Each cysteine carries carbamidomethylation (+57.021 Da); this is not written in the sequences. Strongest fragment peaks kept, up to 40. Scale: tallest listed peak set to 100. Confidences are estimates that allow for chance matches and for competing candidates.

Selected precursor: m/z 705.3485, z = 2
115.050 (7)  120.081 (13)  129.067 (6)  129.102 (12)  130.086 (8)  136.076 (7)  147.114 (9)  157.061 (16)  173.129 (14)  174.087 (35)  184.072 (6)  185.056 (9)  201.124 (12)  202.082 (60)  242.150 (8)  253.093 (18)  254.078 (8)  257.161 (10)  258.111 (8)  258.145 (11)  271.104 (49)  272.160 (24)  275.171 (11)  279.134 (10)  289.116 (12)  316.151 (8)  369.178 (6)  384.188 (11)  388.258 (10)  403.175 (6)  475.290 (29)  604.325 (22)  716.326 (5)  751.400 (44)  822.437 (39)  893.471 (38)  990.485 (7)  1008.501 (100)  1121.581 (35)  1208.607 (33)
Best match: NSSIDAAFQ[+0.9840]SLQK (very strong)
Monoisotopic mass: 1408.6834 Da
Backbone bonds with an ion: 11 of 12
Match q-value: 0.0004
Species: Saccharomyces cerevisiae
Precursor neutral mass: 1408.682 Da
Stretches of unproven order: N1-S2
Annotated peaks:
115.050 (7) [unassigned]  120.081 (13) [imm F]  129.067 (6) [unassigned]  129.102 (12) [y1-H2O+]  130.086 (8) [y1-NH3+]  136.076 (7) [unassigned]  147.114 (9) [y1+]  157.061 (16) [unassigned]  173.129 (14) [internal SI-CO]  174.087 (35) [a2+]  184.072 (6) [b2-H2O+]  185.056 (9) [b2-NH3+]  201.124 (12) [internal SI]  202.082 (60) [b2+]  242.150 (8) [internal LQ]  253.093 (18) [unassigned]  254.078 (8) [unassigned]  257.161 (10) [y2-H2O+]  258.111 (8) [internal DAA]  258.145 (11) [y2-NH3+]  271.104 (49) [b3-H2O+]  272.160 (24) [unassigned]  275.171 (11) [y2+]  279.134 (10) [unassigned]  289.116 (12) [b3+]  316.151 (8) [internal SID]  369.178 (6) [unassigned]  384.188 (11) [b4-H2O+]  388.258 (10) [y3+]  403.175 (6) [unassigned]  475.290 (29) [y4+]  604.325 (22) [y5+]  716.326 (5) [unassigned]  751.400 (44) [y6+]  822.437 (39) [y7+]  893.471 (38) [y8+]  990.485 (7) [y9-H2O+]  1008.501 (100) [y9+]  1121.581 (35) [y10+]  1208.607 (33) [y11+]

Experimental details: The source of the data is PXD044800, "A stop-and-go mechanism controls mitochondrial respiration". Sample species: Saccharomyces cerevisiae. The sample: material: mitochondria. enzyme=trypsin. Instrument | Orbitrap Exploris 480.